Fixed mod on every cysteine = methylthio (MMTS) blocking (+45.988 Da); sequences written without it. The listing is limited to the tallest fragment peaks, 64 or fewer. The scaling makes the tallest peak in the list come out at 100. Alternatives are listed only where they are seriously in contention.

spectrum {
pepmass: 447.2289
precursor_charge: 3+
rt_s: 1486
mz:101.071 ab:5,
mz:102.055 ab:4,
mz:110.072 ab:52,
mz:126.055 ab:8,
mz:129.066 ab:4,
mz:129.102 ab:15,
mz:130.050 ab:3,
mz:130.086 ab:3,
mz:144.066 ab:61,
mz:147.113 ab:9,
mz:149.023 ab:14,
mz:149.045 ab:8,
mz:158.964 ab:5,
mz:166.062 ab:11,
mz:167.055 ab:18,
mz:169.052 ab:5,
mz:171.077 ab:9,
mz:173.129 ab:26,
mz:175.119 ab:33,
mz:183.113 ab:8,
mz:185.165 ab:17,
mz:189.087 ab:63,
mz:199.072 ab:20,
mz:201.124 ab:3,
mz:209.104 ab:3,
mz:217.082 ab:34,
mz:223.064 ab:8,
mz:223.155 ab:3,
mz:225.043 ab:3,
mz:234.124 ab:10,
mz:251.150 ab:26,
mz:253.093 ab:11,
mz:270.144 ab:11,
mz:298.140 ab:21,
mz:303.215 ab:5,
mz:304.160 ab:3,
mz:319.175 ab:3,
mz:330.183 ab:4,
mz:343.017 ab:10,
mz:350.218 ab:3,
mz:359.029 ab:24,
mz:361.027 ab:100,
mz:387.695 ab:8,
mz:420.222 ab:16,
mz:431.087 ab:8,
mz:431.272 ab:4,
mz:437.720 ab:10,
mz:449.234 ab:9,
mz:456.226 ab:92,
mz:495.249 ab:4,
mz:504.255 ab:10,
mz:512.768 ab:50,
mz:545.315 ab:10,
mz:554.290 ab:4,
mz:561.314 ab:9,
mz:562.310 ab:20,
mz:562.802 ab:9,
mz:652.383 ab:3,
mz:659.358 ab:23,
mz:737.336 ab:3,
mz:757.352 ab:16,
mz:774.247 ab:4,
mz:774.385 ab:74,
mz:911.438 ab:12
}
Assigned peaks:
* 175.119 = y1+ +R
* 303.215 = y2+ +K
* 431.272 = y3+ +Q
* 545.315 = y4+ +N
* 659.358 = y5+ +N
* 330.183 = y5++
* 774.385 = y6+ +D
* 387.695 = y6++
* 911.438 = y7+ +H
* 456.226 = y7++
* 512.768 = y8++ +L
* 217.082 = b2+ +DT
* 757.352 = y6-NH3+
* 504.255 = y8-NH3++
* 199.072 = b2-H2O+
* 298.140 = b3-H2O+
* 189.087 = a2+
* 173.129 = int(TV-CO)
* 183.113 = int(TV-H2O)
* 201.124 = int(TV)
* 223.155 = int(LH-CO)
* 251.150 = int(LH)
* 253.093 = int(HD)
* 350.218 = int(VLH)
* 101.071 = immonium Q
* 110.072 = immonium H
Candidates, best first:
- DTVLHDNNQKR: 99%
Modified residues: none
Molecular formula: C54H90N20O20
Calculated mass: 1338.6640 Da
Bond coverage: 9 of 10
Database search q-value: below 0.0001
Protein match: Arrestin-related trafficking adapter 3 (ALY2, P47029)
Organism: Saccharomyces cerevisiae
Residues whose order the peaks leave open: D1-T2

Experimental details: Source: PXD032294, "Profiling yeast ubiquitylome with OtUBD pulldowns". The biological source of the sample is Saccharomyces cerevisiae. Proteins were cut into peptides with trypsin. The instrument used was Q Exactive.